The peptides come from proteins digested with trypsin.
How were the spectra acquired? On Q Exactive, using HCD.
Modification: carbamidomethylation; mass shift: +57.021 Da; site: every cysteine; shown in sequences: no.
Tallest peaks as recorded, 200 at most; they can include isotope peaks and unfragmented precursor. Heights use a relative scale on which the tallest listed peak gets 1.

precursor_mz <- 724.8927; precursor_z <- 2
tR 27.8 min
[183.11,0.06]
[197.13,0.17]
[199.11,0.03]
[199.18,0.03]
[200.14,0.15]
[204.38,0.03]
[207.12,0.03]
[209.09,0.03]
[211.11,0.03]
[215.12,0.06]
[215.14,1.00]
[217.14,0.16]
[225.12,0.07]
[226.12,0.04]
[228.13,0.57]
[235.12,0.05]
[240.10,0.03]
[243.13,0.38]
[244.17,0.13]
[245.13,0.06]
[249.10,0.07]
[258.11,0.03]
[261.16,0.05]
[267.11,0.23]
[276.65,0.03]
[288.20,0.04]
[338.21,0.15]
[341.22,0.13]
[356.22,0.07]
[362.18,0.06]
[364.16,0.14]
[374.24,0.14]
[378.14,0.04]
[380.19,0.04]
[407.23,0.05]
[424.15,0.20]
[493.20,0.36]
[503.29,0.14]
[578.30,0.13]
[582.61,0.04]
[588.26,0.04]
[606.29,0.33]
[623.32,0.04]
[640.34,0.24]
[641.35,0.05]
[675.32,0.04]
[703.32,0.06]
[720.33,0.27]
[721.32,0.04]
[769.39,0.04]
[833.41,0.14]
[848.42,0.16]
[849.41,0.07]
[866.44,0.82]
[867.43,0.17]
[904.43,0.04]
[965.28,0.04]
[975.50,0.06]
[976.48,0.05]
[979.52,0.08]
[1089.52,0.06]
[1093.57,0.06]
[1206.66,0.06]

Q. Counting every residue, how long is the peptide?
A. Residues: 12.

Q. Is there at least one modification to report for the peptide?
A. Nope.

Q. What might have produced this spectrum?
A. EILNLPEHELNK
Certainty: 0.99
Competing matches: nothing close

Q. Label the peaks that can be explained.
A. 200.14 [internal LN-CO], 215.14 [a2], 225.12 [b2-H2O], 228.13 [internal LN], 243.13 [b2], 249.10 [internal EH-H2O], 261.16 [y2], 267.11 [internal EH], 338.21 [b3-H2O], 341.22 [internal ILN], 356.22 [b3], 362.18 [internal HEL-H2O], 364.16 [internal PEH], 374.24 [y3], 380.19 [internal HEL], 493.20 [internal PEHE], 503.29 [y4], 606.29 [internal PEHEL], 623.32 [y5-NH3], 640.34 [y5], 720.33 [internal PEHELN], 769.39 [y6], 848.42 [y7-H2O], 849.41 [y7-NH3], 866.44 [y7], 979.52 [y8], 1093.57 [y9], 1206.66 [y10]

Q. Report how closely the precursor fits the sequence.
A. Computed m/z 724.8908, giving +2.6 ppm error.

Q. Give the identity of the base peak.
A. For m/z 215.14, the assignment is a2: the first 2 residues (EI), charge 1+, minus CO.